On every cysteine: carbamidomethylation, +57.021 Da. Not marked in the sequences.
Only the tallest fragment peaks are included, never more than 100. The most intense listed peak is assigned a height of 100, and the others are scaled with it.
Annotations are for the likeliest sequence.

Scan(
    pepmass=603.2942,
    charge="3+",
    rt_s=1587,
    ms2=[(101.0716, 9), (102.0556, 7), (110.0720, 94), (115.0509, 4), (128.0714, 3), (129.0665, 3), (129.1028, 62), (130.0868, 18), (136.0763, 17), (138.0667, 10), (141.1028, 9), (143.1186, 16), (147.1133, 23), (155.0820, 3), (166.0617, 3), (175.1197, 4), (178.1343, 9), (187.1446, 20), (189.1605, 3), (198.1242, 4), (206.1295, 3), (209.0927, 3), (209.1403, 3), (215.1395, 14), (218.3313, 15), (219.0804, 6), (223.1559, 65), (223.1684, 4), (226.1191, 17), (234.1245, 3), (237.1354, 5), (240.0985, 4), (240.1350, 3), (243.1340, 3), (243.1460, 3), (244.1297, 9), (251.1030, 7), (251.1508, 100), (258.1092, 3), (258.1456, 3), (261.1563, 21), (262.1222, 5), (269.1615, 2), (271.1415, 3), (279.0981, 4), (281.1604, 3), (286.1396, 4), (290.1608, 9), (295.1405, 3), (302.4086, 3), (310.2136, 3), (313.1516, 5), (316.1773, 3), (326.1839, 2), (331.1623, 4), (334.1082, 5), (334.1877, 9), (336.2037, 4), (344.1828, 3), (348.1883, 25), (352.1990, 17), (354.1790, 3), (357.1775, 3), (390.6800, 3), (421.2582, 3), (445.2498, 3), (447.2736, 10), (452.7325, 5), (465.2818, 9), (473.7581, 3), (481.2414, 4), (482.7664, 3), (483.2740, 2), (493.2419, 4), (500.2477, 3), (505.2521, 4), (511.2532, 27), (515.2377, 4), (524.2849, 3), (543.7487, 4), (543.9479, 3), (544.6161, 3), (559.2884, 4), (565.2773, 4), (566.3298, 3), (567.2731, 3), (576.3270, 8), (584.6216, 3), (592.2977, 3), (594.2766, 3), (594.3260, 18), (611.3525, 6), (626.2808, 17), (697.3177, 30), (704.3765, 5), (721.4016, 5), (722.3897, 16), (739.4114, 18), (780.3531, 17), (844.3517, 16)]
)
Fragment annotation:
y1 +K	147.1133
y2 +N	261.1563
y3 +S	348.1883
y4 +Y	511.2532
y5 +D	626.2808
y6 +A	697.3177
y7 +M[+15.9949]	844.3517
y8++ +K[+114.0429]	543.7487
b2 +HL	251.1508
b3 +T	352.1990
b4 +I	465.2818
b5 +E	594.3260
b6 +Q	722.3897
b7++ +K[+114.0429]	482.7664
y1-H2O	129.1028
y1-NH3	130.0868
y2-H2O	243.1460
y2-NH3	244.1297
y3-NH3	331.1623
y4-H2O	493.2419
y7-CH4SO	780.3531
b3-H2O	334.1877
b4-H2O	447.2736
b6-H2O	704.3765
b7-H2O++	473.7581
a2	223.1559
a5	566.3298
internal LT-CO	187.1446
internal LT	215.1395
internal M[+15.9949]A	219.0804
internal EQ-H2O	240.0985
internal IE	243.1340
internal YS	251.1030
internal EQ	258.1092
internal DY	279.0981
internal M[+15.9949]AD	334.1082
internal TIE	344.1828
internal EQK[+114.0429]	500.2477
immonium Q	101.0716
immonium E	102.0556
immonium H	110.0720
immonium Y	136.0763
Suggested sequence: HLTIEQK[+114.0429]M[+15.9949]ADYSNK
Estimated probability: 99%
Formula: C76H122N22O27S | Theoretical neutral mass: 1806.8570 Da | Precursor mass error: +2.1 ppm | Intensity explained: 73% | Backbone bonds with an ion: 12 of 13 | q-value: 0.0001 | Protein: Pyruvate dehydrogenase phosphatase regulatory subunit, mitochondrial (PDPR, Q8NCN5) | Organism: Homo sapiens

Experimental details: The biological material was derived from Homo sapiens. Lysis in SDC buffer, reduction/alkylation, trypsin/LysC digestion; basic reversed-phase fractionation into 96 fractions concatenated into pools; K-ε-GG antibody diGly enrichment; nanoLC (50 cm C18) on Q Exactive HF-X, DDA Top12 HCD for library. Sample conditions: strain: U2OS; material: cells; treatment: MG132 (proteasome inhibitor); dose: 10 µM; time: 4 h; medium: DMEM with 10% fetal bovine serum; extract: diGly (K-ε-GG) antibody enrichment; fraction: pool P2. Digestion of the proteins employed trypsin. MS2 fragmentation method: HCD.